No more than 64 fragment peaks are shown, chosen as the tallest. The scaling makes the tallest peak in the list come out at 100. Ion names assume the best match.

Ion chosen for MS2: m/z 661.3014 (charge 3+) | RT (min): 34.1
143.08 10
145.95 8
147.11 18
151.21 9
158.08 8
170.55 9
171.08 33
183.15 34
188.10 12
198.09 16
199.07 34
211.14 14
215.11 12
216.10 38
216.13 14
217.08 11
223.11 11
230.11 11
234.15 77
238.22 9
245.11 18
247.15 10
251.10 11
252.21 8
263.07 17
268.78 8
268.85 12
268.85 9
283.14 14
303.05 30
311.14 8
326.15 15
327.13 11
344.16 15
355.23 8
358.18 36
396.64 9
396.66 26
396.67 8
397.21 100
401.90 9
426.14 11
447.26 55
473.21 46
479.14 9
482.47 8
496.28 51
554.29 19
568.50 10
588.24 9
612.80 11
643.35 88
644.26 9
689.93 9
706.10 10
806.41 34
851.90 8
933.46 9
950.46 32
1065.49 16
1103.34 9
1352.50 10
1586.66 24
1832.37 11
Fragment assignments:
| m/z | ion |
|---|---|
| 147.11 | y1 +K |
| 234.15 | y2 +S |
| 397.21 | y3 +Y |
| 496.28 | y4 +V |
| 643.35 | y5 +F |
| 806.41 | y6 +Y |
| 950.46 | y8 +GS |
| 1065.49 | y9 +D |
| 216.10 | b2 +NT |
| 344.16 | b3 +Q |
| 554.29 | b5 +PI |
| 216.13 | y2-H2O |
| 198.09 | b2-H2O |
| 199.07 | b2-NH3 |
| 326.15 | b3-H2O |
| 327.13 | b3-NH3 |
| 188.10 | a2 |
| 183.15 | internal-PI-CO |
| 211.14 | internal-PI |
| 217.08 | internal-DT |
| 223.11 | internal-SY-CO |
| 230.11 | internal-TQ |
| 247.15 | internal-FV |
| 251.10 | internal-SY |
| 263.07 | internal-M[Oxidation]D |
| 283.14 | internal-YF-CO |
| 311.14 | internal-YF |
| 358.18 | internal-PIM[Oxidation] |
| 473.21 | internal-PIM[Oxidation]D |
| 479.14 | internal-M[Oxidation]DTD |
Putative IDs:
1. NTQPIM[Oxidation]DTDGSYFVYSK: 0.99
PTMs: oxidation on M6 | Error: +2.5 ppm | Explained intensity: 65% | Backbone bonds with an ion: 11 of 16 | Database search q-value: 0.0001

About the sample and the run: The protease used was trypsin. The instrument was Q Exactive HF, and the fragmentation method was CID.